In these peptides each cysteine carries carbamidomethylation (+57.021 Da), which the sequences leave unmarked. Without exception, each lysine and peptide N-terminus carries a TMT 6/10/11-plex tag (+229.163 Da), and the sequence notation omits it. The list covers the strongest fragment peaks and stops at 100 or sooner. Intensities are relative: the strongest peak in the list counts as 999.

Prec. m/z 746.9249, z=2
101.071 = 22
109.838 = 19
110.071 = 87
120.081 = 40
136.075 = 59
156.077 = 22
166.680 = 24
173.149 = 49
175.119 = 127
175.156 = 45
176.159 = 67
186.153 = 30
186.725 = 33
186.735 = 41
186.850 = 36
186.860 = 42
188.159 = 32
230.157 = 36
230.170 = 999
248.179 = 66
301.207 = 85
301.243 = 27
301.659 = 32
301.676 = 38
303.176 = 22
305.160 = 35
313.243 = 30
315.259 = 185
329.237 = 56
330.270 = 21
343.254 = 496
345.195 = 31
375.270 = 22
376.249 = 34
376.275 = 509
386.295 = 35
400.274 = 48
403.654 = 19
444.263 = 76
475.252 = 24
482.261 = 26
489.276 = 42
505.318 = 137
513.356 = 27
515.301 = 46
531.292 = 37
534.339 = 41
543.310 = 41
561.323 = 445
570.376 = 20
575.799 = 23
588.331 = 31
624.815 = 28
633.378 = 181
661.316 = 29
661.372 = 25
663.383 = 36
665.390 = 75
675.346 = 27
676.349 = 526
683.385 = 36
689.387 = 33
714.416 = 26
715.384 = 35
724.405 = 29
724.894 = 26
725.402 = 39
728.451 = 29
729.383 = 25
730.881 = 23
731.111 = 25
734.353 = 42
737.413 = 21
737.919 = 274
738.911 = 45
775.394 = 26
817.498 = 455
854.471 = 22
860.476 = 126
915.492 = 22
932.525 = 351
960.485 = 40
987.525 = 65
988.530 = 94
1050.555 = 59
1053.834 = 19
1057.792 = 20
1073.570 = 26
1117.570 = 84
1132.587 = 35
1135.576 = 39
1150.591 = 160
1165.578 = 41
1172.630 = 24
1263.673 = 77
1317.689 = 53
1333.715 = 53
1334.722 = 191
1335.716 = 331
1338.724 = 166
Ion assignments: 101.07: Imm-Q | 230.17: intact tag | 315.26: a1+ | 343.25: b1+ | 376.28: y1+ | 505.32: y2+ | 543.31: b2-H2O+ | 561.32: b2+ | 575.80: y7++ | 633.38: y3+ | 676.35: b3+ | 728.45: y4-H2O+ | 729.38: b4-H2O+ | 737.92: precursor-H2O++ | 817.50: y5+ | 860.48: b5+ | 915.49: y6-NH3+ | 932.53: y6+ | 988.53: b6+ | 1117.57: b7+ | 1132.59: y7-H2O+ | 1150.59: y7+
Assignment: LW[+31.9898]DALQEK (high)
PTMs: dioxidation on W2; Precursor mass error: +0.9 ppm; Share of listed intensity explained: 59%; Bond coverage: 6 of 7; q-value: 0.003; Source protein: Adenylate kinase (adk, A0A6P1ZIH6); Position in protein: 95-102; Protein's organism: Oceanidesulfovibrio marinus

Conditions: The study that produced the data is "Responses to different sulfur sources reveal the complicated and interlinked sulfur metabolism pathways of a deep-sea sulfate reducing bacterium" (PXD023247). Taxon: Oceanidesulfovibrio marinus. Sample conditions: run type: fraction series; strain: CS1; material: cells. Enzymatic digestion was performed using trypsin. Mass spectrometer Q Exactive Plus, fragmentation HCD.